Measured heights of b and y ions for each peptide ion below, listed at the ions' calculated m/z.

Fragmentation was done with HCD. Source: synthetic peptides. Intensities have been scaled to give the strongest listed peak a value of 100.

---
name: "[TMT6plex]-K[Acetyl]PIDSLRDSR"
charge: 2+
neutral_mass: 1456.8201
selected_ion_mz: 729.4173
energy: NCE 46
peakList:
  175.119: 26.0  # y1
  262.151: 100.0  # y2
  367.201: 4.0  # y6^2
  377.178: 16.0  # y3
  400.276: 87.0  # b1
  497.328: 6.0  # b2
  533.279: 1.0  # y4
  598.845: 2.0  # b8^2
  610.413: 7.0  # b3
  642.361: 1.0  # b9^2
  725.440: 23.0  # b4
  733.395: 7.0  # y6
  812.472: 7.0  # b5
  925.556: 2.0  # b6
  1058.559: 2.0  # y9
  1196.684: 2.0  # b8

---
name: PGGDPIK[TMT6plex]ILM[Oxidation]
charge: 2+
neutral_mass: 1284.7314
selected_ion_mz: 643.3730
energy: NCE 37
peakList:
  155.081: 16.0  # b2
  166.053: 17.0  # y1
  212.103: 18.0  # b3
  279.137: 11.0  # y2
  327.130: 100.0  # b4
  392.221: 1.0  # y3
  424.183: 5.0  # b5
  447.766: 40.0  # b7^2
  480.312: 6.0  # y6^2
  504.308: 22.0  # b8^2
  537.267: 3.0  # b6
  560.850: 4.0  # b9^2
  749.479: 11.0  # y4
  862.563: 3.0  # y5
  894.525: 10.0  # b7
  959.616: 21.0  # y6
  1007.609: 5.0  # b8
  1120.693: 1.0  # b9
  1131.665: 2.0  # y8
  1188.686: 4.0  # y9

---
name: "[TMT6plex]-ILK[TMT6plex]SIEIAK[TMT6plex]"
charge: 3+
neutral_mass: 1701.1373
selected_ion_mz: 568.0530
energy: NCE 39
peakList:
  343.254: 67.0  # b1
  376.276: 71.0  # y1
  407.302: 29.0  # b3^2
  447.313: 65.0  # y2
  450.818: 47.0  # b4^2
  456.338: 29.0  # b2
  507.360: 25.0  # b5^2
  560.397: 49.0  # y3
  571.881: 100.0  # b6^2
  623.910: 22.0  # y7^2
  628.423: 29.0  # b7^2
  663.942: 14.0  # b8^2
  680.452: 47.0  # y8^2
  689.440: 56.0  # y4
  802.524: 22.0  # y5
  813.596: 7.0  # b3
  889.556: 45.0  # y6
  900.628: 7.0  # b4
  1013.712: 5.0  # b5
  1142.755: 23.0  # b6
  1255.839: 6.0  # b7

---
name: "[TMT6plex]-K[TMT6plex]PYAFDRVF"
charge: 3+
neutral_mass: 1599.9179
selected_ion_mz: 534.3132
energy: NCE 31
peakList:
  166.086: 14.0  # y1
  265.155: 4.0  # y2
  294.218: 91.0  # b1^2
  342.744: 1.0  # b2^2
  421.256: 35.0  # y3
  424.276: 14.0  # b3^2
  459.794: 26.0  # b4^2
  507.756: 9.0  # y8^2
  533.328: 27.0  # b5^2
  536.283: 5.0  # y4
  587.428: 26.0  # b1
  590.842: 75.0  # b6^2
  683.351: 11.0  # y5
  754.388: 21.0  # y6
  917.452: 14.0  # y7
  1014.504: 100.0  # y8

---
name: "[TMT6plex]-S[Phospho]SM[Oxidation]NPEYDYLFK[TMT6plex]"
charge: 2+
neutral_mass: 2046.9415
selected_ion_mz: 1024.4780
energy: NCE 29
peakList:
  376.276: 77.0  # y1
  397.169: 37.0  # b1
  484.201: 7.0  # b2
  523.344: 52.0  # y2
  631.236: 11.0  # b3
  636.428: 26.0  # y3
  745.279: 45.0  # b4
  799.492: 100.0  # y4
  914.518: 26.0  # y5
  971.374: 10.0  # b6
  1077.582: 25.0  # y6
  1134.438: 7.0  # b7
  1206.624: 3.0  # y7
  1249.465: 23.0  # b8
  1303.677: 72.0  # y8
  1412.528: 4.0  # b9
  1417.720: 15.0  # y9
  1651.787: 6.0  # y11
  1672.680: 5.0  # b11

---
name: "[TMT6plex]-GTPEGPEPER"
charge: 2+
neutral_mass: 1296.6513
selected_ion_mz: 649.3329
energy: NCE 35
peakList:
  175.119: 74.0  # y1
  287.192: 22.0  # b1
  388.239: 67.0  # b2
  401.214: 100.0  # y3
  614.335: 74.0  # b4
  627.310: 63.0  # y5
  671.356: 39.0  # b5
  684.331: 91.0  # y6
  897.452: 100.0  # b7
  910.427: 57.0  # y8
  1011.474: 11.0  # y9
  1123.547: 21.0  # b9

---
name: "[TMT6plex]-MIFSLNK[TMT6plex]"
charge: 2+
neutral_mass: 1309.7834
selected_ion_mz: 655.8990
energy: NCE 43
peakList:
  361.211: 100.0  # b1
  376.276: 29.0  # y1
  474.295: 45.0  # b2
  490.319: 29.0  # y2
  603.403: 13.0  # y3
  621.363: 21.0  # b3
  690.435: 18.0  # y4
  708.395: 23.0  # b4
  821.479: 7.0  # b5
  837.503: 19.0  # y5
  935.522: 4.0  # b6
  950.587: 9.0  # y6

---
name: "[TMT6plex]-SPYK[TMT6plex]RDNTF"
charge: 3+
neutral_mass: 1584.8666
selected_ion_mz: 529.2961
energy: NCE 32
peakList:
  166.086: 37.5  # y1
  267.134: 25.0  # y2
  317.202: 57.8  # b1
  414.255: 3.1  # b2
  467.792: 98.4  # b4^2
  505.285: 9.4  # y6^2
  545.842: 6.2  # b5^2
  577.318: 4.7  # b3
  586.817: 4.7  # y7^2
  603.356: 10.9  # b6^2
  635.343: 100.0  # y8^2

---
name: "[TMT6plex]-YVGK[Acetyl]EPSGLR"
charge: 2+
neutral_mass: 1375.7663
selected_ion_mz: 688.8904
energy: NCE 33
peakList:
  175.119: 100.0  # y1
  288.203: 5.0  # y2
  345.224: 10.0  # y3
  393.234: 87.0  # b1
  432.257: 16.0  # y4
  492.302: 30.0  # b2
  529.309: 80.0  # y5
  549.323: 10.0  # b3
  719.429: 17.0  # b4
  848.472: 31.0  # b5
  885.479: 12.0  # y8
  984.547: 7.0  # y9